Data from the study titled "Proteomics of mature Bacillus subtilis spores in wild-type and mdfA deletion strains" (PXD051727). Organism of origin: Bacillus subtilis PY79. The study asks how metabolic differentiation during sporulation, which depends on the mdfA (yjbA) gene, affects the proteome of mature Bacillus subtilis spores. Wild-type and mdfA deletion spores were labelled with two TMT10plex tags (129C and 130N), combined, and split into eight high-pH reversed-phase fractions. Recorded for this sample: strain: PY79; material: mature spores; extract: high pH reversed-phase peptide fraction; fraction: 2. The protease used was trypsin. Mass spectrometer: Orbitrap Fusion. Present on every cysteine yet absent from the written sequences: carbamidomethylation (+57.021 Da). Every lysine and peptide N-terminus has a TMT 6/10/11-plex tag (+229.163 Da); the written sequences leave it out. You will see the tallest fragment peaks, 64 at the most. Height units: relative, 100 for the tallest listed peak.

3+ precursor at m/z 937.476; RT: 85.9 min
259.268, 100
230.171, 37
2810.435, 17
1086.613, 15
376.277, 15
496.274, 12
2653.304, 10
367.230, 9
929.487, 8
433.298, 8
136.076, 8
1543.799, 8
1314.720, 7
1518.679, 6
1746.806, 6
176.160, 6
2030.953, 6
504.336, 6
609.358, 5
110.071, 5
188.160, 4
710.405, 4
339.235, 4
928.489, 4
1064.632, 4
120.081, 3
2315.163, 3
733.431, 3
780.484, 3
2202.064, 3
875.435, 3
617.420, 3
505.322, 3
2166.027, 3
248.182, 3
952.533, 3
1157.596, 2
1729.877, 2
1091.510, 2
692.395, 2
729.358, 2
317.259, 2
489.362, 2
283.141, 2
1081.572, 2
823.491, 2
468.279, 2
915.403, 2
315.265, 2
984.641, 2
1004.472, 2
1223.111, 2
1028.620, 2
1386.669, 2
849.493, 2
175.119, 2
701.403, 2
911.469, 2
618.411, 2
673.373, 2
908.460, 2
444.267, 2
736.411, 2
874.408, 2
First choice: HELTIEEADNDLDGLNYLAGK plus a sodium ion in place of a proton (+21.982 Da), site not determined (0.90)
Protein's organism: Bacillus subtilis
Marked peaks: y1 at 376.277, y2 at 433.298, y3 at 504.336, y4 at 617.420, y5 at 780.484, y8 at 1064.632, y10 at 1314.720, y12 at 1543.799, y14 at 1729.877, y18 at 2202.064, y19 at 2315.163, b1 at 367.230, b2 at 496.274, b3 at 609.358, b4 at 710.405, b5 at 823.491, b6 at 952.533, b7 at 1081.572, b13 at 1746.806, b16 at 2030.953, b4-H2O at 692.395, a1 at 339.235, a2 at 468.279, p at 2810.435, Imm-H at 110.071, Imm-Y at 136.076, cleaved tag at 230.171